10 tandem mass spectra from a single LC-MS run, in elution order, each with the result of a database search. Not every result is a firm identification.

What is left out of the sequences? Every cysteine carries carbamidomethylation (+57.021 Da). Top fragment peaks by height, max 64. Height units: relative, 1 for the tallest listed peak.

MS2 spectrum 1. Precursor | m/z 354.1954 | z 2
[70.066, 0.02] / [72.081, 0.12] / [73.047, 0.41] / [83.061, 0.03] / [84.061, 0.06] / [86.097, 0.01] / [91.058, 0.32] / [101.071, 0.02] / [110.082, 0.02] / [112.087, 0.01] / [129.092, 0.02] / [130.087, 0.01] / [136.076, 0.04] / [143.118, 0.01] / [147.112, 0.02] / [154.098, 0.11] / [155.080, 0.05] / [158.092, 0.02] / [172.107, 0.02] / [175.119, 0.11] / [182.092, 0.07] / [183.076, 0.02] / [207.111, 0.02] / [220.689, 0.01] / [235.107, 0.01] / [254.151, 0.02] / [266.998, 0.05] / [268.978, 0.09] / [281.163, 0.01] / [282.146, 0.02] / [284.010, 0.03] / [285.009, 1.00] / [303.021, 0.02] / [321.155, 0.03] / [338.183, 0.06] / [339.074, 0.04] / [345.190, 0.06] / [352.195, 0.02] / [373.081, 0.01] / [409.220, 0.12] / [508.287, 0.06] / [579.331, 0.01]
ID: unidentified

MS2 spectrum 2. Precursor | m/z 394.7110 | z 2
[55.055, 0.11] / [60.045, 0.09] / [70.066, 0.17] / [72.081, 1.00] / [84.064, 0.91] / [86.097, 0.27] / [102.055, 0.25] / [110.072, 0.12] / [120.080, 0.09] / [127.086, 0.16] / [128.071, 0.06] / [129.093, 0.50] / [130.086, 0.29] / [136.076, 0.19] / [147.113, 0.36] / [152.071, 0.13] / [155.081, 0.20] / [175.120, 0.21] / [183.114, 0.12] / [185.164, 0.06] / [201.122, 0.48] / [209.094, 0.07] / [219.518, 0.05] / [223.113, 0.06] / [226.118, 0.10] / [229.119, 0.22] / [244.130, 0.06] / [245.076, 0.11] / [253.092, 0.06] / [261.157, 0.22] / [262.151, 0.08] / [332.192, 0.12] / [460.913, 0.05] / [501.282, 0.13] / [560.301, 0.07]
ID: VEDLANK
How sure: tentative
Matched peaks:
- y1, 147.113
- y2, 261.157
- y3, 332.192
- y5, 560.301
- b2, 229.119
- y1-NH3, 130.086
- y2-NH3, 244.130
- a2, 201.122
- int ED, 245.076
- immonium V, 72.081
- immonium L/I, 86.097
- immonium E, 102.055

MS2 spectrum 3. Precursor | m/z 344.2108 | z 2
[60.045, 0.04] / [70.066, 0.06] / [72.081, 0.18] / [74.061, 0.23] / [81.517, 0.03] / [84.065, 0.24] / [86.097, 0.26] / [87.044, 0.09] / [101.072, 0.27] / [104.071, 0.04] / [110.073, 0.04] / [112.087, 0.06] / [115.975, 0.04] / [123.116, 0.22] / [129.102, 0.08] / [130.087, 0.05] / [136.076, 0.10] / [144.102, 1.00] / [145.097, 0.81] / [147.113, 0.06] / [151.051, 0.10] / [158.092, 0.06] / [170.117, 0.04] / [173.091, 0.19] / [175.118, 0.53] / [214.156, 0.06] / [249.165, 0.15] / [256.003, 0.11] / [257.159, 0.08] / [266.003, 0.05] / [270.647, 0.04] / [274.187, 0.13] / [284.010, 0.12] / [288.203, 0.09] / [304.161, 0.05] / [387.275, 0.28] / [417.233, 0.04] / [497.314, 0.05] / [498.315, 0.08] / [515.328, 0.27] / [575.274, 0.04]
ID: ATGAVLR
How sure: fair
Matched peaks:
- y1, 175.118
- y2, 288.203
- y5, 515.328
- b2, 173.091
- y1-NH3, 158.092
- a2, 145.097
- immonium V, 72.081
- immonium T, 74.061
- immonium L/I, 86.097
- immonium R-NH3, 112.087

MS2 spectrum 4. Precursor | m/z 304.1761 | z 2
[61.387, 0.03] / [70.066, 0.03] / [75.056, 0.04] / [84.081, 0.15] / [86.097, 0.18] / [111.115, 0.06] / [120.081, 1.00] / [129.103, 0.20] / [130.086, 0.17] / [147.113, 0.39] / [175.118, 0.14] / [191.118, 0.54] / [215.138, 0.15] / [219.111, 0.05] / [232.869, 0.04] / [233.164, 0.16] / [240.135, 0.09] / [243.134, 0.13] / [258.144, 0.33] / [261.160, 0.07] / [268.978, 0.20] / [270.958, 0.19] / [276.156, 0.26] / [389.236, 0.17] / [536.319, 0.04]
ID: unidentified

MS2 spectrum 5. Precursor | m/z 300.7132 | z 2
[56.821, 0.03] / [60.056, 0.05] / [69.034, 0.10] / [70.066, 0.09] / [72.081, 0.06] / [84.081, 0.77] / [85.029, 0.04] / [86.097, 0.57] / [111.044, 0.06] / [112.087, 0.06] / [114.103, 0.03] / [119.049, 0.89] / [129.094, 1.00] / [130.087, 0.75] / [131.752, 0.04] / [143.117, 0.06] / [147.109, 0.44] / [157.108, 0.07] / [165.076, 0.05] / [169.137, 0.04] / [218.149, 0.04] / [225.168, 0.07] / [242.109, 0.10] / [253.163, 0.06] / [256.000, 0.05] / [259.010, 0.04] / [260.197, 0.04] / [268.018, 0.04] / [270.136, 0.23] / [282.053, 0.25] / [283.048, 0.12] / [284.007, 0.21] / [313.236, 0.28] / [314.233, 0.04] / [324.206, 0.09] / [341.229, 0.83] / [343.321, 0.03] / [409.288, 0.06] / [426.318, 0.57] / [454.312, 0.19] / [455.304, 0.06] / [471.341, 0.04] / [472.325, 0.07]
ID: unidentified

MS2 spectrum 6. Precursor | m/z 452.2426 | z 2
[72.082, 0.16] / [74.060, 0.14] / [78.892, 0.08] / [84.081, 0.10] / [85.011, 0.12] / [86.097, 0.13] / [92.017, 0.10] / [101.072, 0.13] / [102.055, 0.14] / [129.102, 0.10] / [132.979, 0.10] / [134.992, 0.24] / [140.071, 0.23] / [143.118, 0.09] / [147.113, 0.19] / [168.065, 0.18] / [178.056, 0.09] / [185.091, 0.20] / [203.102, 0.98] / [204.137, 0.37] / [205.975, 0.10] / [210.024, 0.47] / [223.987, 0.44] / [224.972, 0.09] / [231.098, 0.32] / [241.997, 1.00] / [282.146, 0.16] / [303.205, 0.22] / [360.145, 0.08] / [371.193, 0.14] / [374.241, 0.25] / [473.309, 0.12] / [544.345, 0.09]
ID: no confident match

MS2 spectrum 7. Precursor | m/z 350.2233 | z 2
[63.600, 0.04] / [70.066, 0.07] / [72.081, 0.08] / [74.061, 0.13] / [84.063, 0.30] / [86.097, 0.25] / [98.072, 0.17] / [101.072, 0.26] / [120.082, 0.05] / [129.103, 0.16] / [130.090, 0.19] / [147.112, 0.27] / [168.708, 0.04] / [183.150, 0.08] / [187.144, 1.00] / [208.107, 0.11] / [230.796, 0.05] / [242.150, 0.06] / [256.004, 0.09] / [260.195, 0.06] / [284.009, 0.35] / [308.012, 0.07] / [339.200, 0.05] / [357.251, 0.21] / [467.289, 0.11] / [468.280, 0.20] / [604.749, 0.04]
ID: AGLTPIK
How sure: fair
Matched peaks:
- y1, 147.112
- y2, 260.195
- y3, 357.251
- b3, 242.150
- y1-H2O, 129.103
- a2, 101.072
- immonium P, 70.066
- immonium T, 74.061
- immonium L/I, 86.097

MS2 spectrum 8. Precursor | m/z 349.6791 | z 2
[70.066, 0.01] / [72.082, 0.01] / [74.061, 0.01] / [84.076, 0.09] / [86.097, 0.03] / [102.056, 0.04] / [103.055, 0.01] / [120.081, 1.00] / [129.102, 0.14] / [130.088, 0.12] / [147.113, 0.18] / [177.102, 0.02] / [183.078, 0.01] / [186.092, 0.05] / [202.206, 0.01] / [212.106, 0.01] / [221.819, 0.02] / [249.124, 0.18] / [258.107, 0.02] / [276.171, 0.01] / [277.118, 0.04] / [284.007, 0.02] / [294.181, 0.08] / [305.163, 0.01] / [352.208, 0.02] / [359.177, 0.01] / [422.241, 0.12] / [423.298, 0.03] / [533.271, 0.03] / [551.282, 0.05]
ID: unidentified

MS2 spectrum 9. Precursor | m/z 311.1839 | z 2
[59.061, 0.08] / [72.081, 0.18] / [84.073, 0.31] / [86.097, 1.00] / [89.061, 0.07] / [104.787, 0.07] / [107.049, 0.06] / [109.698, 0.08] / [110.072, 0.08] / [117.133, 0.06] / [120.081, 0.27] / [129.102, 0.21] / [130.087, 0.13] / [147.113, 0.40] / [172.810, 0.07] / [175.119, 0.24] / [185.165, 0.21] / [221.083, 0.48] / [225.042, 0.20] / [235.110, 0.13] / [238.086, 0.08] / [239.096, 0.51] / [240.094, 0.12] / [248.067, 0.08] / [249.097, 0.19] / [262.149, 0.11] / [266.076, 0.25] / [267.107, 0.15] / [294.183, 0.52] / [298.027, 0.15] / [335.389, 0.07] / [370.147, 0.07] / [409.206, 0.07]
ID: unidentified

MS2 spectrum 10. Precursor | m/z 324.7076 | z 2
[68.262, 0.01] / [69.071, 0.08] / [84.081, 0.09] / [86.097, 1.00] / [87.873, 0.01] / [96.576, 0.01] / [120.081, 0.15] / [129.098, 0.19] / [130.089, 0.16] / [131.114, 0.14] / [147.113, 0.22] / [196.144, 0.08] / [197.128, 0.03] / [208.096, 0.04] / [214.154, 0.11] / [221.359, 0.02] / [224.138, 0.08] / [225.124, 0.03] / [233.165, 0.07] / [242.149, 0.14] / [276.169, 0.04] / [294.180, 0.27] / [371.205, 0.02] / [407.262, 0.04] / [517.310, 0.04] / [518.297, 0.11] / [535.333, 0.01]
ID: no peptide assigned

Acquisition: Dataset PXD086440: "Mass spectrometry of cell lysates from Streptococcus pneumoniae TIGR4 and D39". Organisms in this study: Streptococcus pneumoniae TIGR4 and Streptococcus pneumoniae D39. Conditions of this sample: strain: D39; genotype: wild type; material: cell lysate; extract: size-exclusion fractions 4-5, >10 kDa, SDS-PAGE band. The digesting enzyme was trypsin. The data come from Q Exactive HF.